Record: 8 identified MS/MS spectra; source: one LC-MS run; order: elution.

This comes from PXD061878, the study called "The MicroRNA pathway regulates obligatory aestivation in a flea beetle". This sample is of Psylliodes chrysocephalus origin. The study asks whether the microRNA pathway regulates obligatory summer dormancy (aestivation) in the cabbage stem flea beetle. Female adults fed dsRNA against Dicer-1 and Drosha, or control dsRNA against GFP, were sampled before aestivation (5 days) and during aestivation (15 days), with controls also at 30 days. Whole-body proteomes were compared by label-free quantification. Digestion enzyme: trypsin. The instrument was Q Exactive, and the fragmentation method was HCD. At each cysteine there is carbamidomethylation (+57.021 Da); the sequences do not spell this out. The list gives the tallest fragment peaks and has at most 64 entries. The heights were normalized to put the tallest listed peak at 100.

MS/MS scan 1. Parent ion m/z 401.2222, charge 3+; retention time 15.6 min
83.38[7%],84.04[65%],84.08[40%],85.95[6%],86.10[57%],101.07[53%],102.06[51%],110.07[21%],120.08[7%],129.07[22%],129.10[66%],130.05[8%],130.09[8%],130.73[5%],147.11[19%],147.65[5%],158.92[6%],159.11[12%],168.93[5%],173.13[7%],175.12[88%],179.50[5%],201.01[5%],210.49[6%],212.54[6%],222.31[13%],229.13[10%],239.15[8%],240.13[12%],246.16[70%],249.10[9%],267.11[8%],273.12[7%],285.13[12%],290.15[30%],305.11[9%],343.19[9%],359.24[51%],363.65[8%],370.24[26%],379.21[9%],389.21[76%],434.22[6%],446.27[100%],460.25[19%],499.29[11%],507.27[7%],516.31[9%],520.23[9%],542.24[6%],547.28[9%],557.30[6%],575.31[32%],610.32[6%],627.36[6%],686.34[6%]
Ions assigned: 446.27: y(4), 175.12: y(1), 246.16: y(2), 84.04: immonium E-H2O, 86.10: immonium L/I, 101.07: immonium Q, 102.06: immonium E, 359.24: y(3), 84.08: immonium K-NH3, 575.31: y(5), 370.24: b(3), 240.13: b(2)-NH3, 499.29: b(4), 229.13: y(2)-NH3, 343.19: y(6)-H2O++, 239.15: b(2)-H2O, 120.08: b(2)-H2O++, 610.32: b(5)-NH3, 686.34: y(6)-NH3, 627.36: b(5), 557.30: y(5)-H2O
Rank 1: KQLEQESLAR [very high, 99%]

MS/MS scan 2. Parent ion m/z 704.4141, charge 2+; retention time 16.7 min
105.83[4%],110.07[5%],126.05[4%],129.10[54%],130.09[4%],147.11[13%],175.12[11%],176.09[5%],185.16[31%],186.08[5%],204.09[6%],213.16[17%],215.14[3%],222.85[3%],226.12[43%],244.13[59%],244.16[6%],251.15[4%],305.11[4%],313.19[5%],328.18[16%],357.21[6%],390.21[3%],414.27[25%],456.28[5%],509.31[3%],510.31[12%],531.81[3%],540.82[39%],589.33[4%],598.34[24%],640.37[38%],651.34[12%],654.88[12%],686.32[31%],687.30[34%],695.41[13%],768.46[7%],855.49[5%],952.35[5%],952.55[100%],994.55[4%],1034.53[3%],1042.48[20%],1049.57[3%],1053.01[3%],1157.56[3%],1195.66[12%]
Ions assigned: 952.55: y(9), 244.13: internal DK, 129.10: y(1)-H2O, 540.82: y(10)++, 640.37: b(6), 185.16: a(2), 414.27: y(4), 598.34: y(11)++, 213.16: b(2), 328.18: b(3), 147.11: y(1), 695.41: precursor-H2O++, 1195.66: y(11), 654.88: y(12)++, 768.46: b(7), 357.21: internal LDK, 855.49: y(8), 456.28: b(4), 313.19: internal KPS, 130.09: y(1)-NH3, 994.55: b(9), 589.33: y(11)-H2O++
Rank 1: VLDKPSKPEGPLK [very high, 99%]

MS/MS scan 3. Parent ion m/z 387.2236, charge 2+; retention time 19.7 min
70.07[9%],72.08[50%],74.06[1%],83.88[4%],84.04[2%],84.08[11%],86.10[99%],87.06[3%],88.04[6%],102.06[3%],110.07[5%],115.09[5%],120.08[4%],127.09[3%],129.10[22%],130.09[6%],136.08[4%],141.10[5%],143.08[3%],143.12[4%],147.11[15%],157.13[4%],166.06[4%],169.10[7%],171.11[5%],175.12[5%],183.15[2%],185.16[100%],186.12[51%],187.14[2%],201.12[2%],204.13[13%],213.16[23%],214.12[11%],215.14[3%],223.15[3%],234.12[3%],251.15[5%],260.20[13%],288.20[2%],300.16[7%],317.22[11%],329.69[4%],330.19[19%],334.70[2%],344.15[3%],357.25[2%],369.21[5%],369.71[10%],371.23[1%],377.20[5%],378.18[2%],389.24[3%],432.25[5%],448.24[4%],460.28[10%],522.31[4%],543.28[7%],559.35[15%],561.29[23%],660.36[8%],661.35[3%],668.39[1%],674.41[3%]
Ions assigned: 185.16: a(2), 86.10: immonium L/I, 186.12: y(2)-H2O, 72.08: immonium V, 213.16: b(2), 561.29: y(5), 129.10: y(1)-H2O, 147.11: y(1), 204.13: y(2), 317.22: y(3), 84.08: immonium K-NH3, 660.36: y(6), 543.28: y(5)-H2O, 88.04: immonium D, 130.09: y(1)-NH3, 432.25: y(4), 171.11: internal LG, 143.12: internal LG-CO, 102.06: immonium E, 344.15: internal VED, 84.04: immonium E-H2O
Rank 1: LVEDLGK [very high, 99%]

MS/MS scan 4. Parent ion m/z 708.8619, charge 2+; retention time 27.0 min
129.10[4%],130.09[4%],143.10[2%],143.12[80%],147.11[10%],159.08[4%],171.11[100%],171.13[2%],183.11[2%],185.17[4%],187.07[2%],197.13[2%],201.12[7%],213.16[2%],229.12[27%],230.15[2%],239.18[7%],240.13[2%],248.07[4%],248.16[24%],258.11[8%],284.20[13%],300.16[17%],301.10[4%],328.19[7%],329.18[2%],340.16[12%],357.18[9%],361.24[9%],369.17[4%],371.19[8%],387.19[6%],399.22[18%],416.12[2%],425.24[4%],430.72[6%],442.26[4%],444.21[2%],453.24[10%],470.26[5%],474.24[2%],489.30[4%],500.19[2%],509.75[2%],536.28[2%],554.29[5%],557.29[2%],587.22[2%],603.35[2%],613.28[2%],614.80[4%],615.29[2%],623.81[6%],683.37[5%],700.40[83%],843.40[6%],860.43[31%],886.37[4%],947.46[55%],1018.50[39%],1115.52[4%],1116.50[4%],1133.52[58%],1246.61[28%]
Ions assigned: 171.11: b(2), 700.40: y(6), 143.12: a(2), 1133.52: y(10), 947.46: y(8), 1018.50: y(9), 860.43: y(7), 1246.61: y(11), 229.12: internal LD, 248.16: y(2), 399.22: b(4), 300.16: internal LDA, 284.20: b(3), 340.16: internal PNQ, 453.24: internal PNQI, 147.11: y(1), 361.24: y(3), 201.12: internal LD-CO, 328.19: internal VLD, 623.81: y(11)++, 430.72: y(7)++, 843.40: y(7)-NH3, 387.19: internal LDAS, 470.26: b(5), 554.29: internal PNQIT, 683.37: y(6)-NH3, 1116.50: y(10)-NH3, 159.08: internal AS, 442.26: a(5), 129.10: y(1)-H2O, 130.09: y(1)-NH3, 489.30: y(4), 248.07: internal SC, 1115.52: y(10)-H2O, 185.17: internal VL-CO, 614.80: y(11)-H2O++, 187.07: internal DA, 500.19: internal CPNQ, 603.35: y(5), 213.16: internal VL, 557.29: b(6), 230.15: y(2)-H2O, 474.24: y(8)++, 509.75: y(9)++, 615.29: y(11)-NH3++
Rank 1: AVLDASCPNQITK [very high, 99%]

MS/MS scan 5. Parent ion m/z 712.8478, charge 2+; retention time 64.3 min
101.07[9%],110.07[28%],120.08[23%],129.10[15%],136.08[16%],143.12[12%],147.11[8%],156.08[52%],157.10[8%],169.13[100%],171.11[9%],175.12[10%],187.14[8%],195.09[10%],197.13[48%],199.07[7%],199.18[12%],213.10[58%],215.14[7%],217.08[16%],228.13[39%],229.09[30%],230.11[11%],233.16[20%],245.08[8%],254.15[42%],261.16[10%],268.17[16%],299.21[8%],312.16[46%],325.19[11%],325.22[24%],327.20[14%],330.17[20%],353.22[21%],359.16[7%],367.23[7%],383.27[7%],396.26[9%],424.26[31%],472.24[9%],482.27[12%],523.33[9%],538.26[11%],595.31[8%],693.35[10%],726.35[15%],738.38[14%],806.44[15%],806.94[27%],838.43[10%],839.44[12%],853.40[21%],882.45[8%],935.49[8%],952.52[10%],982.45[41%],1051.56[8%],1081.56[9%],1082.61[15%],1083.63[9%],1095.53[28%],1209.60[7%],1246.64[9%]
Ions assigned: 312.16: b(3)-H2O, 982.45: y(8), 1095.53: y(9), 120.08: immonium F, 853.40: y(7), 330.17: b(3), 217.08: b(2), 738.38: y(6), 538.26: y(4), 175.12: y(1), 199.07: b(2)-H2O
Rank 1: DTIIEDSISEFR [very high, 99%]

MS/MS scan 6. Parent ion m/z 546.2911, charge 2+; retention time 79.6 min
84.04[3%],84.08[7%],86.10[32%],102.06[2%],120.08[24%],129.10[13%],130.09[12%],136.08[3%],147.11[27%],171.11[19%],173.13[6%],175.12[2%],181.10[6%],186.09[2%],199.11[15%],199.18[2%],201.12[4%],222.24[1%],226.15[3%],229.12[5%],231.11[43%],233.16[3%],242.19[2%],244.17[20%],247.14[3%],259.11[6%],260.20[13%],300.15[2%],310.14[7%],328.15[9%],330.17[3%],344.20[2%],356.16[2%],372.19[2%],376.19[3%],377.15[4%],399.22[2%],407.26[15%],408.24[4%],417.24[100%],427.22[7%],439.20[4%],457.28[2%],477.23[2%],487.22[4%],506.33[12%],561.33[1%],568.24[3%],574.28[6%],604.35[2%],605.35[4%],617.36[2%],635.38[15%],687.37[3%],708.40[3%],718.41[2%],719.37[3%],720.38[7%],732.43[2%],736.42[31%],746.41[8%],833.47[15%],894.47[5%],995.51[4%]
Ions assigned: 417.24: y(7)++, 231.11: a(2), 86.10: immonium L/I, 736.42: y(6), 147.11: y(1), 120.08: immonium F, 171.11: internal PT-CO, 407.26: y(3), 635.38: y(5), 199.11: internal PT, 833.47: y(7), 129.10: y(1)-H2O, 260.20: y(2), 506.33: y(4), 130.09: y(1)-NH3, 328.15: internal PTE, 310.14: internal PTE-H2O, 84.08: immonium K-NH3, 427.22: internal PTEV, 259.11: b(2), 574.28: internal PTEVF, 181.10: internal PT-H2O, 229.12: internal EV, 408.24: y(7)-H2O++, 439.20: b(4)-H2O, 201.12: internal EV-CO, 376.19: internal EVF, 568.24: b(5)-H2O, 84.04: a(1), 330.17: internal TEV, 687.37: internal PTEVFL, 247.14: internal VF, 718.41: y(6)-H2O, 242.19: y(2)-H2O, 477.23: internal TEVF, 356.16: b(3), 102.06: immonium E, 617.36: y(5)-H2O
Rank 1: [Gln->pyro-Glu]-QFPTEVFLK [very high, 99%]

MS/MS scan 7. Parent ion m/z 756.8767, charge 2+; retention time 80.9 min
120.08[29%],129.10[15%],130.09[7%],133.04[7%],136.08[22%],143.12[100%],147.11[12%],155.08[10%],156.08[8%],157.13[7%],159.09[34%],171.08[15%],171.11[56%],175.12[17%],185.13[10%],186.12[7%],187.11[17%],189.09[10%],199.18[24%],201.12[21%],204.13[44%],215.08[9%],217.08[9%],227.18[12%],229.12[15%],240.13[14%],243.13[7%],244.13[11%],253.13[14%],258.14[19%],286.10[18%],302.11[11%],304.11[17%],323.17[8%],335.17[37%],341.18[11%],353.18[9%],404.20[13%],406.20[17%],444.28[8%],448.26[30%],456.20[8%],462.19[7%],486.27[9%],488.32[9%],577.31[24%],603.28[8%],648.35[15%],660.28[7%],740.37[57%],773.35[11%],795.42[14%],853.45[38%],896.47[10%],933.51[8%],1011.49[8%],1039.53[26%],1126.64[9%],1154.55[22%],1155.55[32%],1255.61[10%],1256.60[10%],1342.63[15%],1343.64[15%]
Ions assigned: 143.12: a(2), 740.37: y(6), 171.11: b(2), 204.13: y(2), 853.45: y(7), 335.17: y(3), 159.09: immonium W, 448.26: y(4), 1039.53: y(8), 577.31: y(5), 1154.55: y(9), 136.08: immonium Y, 201.12: internal LS, 258.14: b(3), 286.10: internal STD-H2O, 406.20: internal LYE, 187.11: y(2)-NH3, 304.11: internal STD, 171.08: internal ST-H2O, 1343.64: y(11) isotope, 1342.63: y(11), 129.10: y(1)-H2O, 240.13: b(3)-H2O, 147.11: y(1), 341.18: b(4)-H2O, 302.11: internal DW, 1256.60: y(10) isotope, 1255.61: y(10), 189.09: internal ST, 217.08: internal TD, 456.20: b(5)-H2O, 186.12: y(2)-H2O, 243.13: internal EL, 130.09: y(1)-NH3
Rank 1: GLSTDWLYELMGK [very high, 99%]

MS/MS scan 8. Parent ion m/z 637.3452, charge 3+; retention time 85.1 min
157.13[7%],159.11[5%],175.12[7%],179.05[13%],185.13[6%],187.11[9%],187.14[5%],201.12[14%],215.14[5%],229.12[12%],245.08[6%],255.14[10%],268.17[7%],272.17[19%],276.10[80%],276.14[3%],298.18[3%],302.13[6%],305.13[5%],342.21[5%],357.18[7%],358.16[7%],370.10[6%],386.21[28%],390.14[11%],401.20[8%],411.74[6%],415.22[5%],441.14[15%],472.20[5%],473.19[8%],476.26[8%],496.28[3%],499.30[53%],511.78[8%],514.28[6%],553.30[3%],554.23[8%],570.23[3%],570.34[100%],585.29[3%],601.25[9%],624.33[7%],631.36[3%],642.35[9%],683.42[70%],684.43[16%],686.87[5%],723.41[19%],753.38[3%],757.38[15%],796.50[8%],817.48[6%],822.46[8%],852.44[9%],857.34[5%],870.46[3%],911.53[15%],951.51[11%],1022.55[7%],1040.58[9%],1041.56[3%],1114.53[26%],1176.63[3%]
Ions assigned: 570.34: y(5), 683.42: y(6), 499.30: y(4), 386.21: y(3), 1114.53: b(10), 272.17: y(2), 757.38: b(7), 911.53: y(8), 201.12: internal DL-CO, 229.12: internal DL, 255.14: y(2)-NH3, 187.11: b(2), 642.35: b(6), 852.44: b(8)-H2O, 1040.58: y(9), 473.19: internal DIED, 796.50: y(7), 401.20: b(4), 268.17: b(3)-H2O, 358.16: internal DIE, 157.13: internal LA-CO, 175.12: y(1), 624.33: b(6)-H2O, 357.18: internal DLQ, 185.13: internal LA, 245.08: internal ED, 302.13: internal SVD, 514.28: b(5), 472.20: internal DLQD, 415.22: internal SVDL, 159.11: a(2), 342.21: y(6)++, 496.28: b(5)-H2O, 870.46: b(8)
Rank 1: VSVDLQDIEDILALNPR [very high, 99%]